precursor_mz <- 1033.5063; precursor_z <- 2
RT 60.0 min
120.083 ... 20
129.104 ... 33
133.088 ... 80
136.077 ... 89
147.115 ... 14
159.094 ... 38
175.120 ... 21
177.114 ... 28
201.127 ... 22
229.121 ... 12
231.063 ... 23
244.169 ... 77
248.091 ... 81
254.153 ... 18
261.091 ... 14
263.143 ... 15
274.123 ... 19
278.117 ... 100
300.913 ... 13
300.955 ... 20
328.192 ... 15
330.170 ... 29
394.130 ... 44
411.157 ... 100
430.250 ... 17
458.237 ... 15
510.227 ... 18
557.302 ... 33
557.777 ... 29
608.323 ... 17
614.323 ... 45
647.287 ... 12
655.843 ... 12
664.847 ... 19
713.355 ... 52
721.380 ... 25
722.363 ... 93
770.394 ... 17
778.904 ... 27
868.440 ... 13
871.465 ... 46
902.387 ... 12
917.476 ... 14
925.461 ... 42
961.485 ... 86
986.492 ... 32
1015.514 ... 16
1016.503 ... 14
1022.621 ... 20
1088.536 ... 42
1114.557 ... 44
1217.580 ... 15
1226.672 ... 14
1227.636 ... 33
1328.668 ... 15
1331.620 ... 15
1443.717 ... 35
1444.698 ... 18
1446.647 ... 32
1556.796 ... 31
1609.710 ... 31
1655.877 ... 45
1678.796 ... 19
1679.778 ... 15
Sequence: KADLESNIDQLTDLVYND (0.90)
Molecular formula: C88H140N22O35
Error: +6.2 ppm
Bonds covered: 10 of 17
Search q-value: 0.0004
Taxon: Leuconostoc gelidum
Cleavage: one end was not made by the enzyme
Stretches of unproven order: K1-E5, S6-I8, N17-D18
Assigned peaks:
- 278.12: internal-YN
- 411.16: y3
- 722.36: b13²⁺
- 136.08: imm Y
- 248.09: y2
- 713.36: b13-H2O²⁺
- 871.47: b8
- 1655.88: b15
- 614.32: b11²⁺
- 1114.56: b10
- 394.13: y3-NH3
- 1443.72: b13
- 1227.64: b11
- 557.30: b5
- 986.49: b9
- 1556.80: b14
- 330.17: internal-LES
- 557.78: b10²⁺
- 778.90: b14²⁺
- 231.06: y2-NH3
- 201.13: internal-DL-CO
- 664.85: b12²⁺
- 510.23: y4
- 770.39: b14-NH3²⁺
- 263.14: internal-VY
- 328.19: internal-DLV
- 229.12: internal-DL
- 655.84: b12-H2O²⁺

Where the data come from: Experimental condition: material: bacterial cells; medium: meat simulation medium; time: exponential growth phase. The peptides come from proteins digested with trypsin. Acquisition: HCD on Q Exactive HF-X.